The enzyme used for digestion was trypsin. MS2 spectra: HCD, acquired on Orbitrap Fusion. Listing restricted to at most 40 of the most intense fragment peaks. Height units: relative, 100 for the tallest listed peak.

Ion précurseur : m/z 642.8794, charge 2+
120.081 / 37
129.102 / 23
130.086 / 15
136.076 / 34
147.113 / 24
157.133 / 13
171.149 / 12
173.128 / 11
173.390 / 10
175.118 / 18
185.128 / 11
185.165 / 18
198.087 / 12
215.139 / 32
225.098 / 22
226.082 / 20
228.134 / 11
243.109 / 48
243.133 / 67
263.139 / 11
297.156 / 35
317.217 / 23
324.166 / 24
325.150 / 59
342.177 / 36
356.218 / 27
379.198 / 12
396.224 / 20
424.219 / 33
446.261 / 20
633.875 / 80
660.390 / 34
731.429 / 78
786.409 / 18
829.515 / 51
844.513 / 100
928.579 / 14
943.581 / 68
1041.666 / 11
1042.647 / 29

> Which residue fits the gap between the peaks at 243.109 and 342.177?
The residue mass of valine (V) is 99.068, which matches the gap of 99.068.

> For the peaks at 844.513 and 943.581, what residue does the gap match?
Spacing 99.068 -> valine (V), residue mass 99.068.

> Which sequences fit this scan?
QNVVLATIEGLK
ID confidence: 0.99

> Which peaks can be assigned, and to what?
m/z 844.51: y8
m/z 633.88: parent-H2O^2+
m/z 731.43: y7
m/z 943.58: y9
m/z 243.13: int(IE)
m/z 325.15: b3-NH3
m/z 243.11: b2
m/z 342.18: b3
m/z 660.39: y6
m/z 424.22: b4-NH3
m/z 215.14: int(TI)
m/z 1042.65: y10
m/z 324.17: b3-H2O
m/z 147.11: y1
m/z 129.10: y1-H2O
m/z 317.22: y3
m/z 225.10: b2-H2O
m/z 226.08: b2-NH3
m/z 446.26: y4
m/z 130.09: y1-NH3
m/z 157.13: int(LA-CO)
m/z 185.13: int(LA)

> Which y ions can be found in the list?
y1, y3, y4, y6, y7, y8, y9 and y10.

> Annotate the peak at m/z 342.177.
m/z 342.177 is assigned as b3, that is, the first 3 residues (QNV), charge 1+.

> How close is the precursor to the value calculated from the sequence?
That is an error of -0.5 ppm, since the calculated m/z is 642.8797.